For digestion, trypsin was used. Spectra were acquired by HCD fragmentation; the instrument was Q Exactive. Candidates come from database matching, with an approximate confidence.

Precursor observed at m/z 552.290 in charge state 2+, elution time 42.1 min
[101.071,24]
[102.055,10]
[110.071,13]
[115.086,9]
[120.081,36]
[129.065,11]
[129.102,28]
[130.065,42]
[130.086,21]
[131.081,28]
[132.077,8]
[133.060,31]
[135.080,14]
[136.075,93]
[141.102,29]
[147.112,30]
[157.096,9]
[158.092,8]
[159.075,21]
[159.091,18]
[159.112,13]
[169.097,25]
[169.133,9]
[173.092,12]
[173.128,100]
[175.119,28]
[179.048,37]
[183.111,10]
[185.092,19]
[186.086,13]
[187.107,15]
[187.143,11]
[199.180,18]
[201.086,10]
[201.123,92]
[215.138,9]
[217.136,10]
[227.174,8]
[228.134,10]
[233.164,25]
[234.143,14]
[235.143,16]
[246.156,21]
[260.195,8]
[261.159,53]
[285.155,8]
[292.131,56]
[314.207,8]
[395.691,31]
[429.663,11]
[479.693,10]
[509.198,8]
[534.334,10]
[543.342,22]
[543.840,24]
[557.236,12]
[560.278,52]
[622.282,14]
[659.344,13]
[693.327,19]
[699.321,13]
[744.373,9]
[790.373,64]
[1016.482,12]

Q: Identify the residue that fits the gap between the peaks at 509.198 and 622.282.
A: They sit 113.084 apart, and that matches leucine or isoleucine (L/I) (residue mass 113.084).

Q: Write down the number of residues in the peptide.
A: Its length is 10 residues.

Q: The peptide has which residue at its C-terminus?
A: Lysine, written K.

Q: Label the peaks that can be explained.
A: 147.112 y1 +K, 234.143 y2 +S, 509.198 y4 +C[Carbamidomethyl]D, 622.282 y5 +L, 693.327 y6 +A, 790.373 y7 +P, 395.691 y7 2+, 201.123 b2 +SL, 314.207 b3 +L, 129.102 y1-H2O, 130.086 y1-NH3, 183.111 b2-H2O, 173.128 a2, 557.236 int PALC[Carbamidomethyl]D

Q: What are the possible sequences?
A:
#1 SLLPALC[Carbamidomethyl]DSK, 99%

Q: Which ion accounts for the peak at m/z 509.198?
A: For m/z 509.198, the assignment is y4: the last 4 residues (CDSK), charge 1+.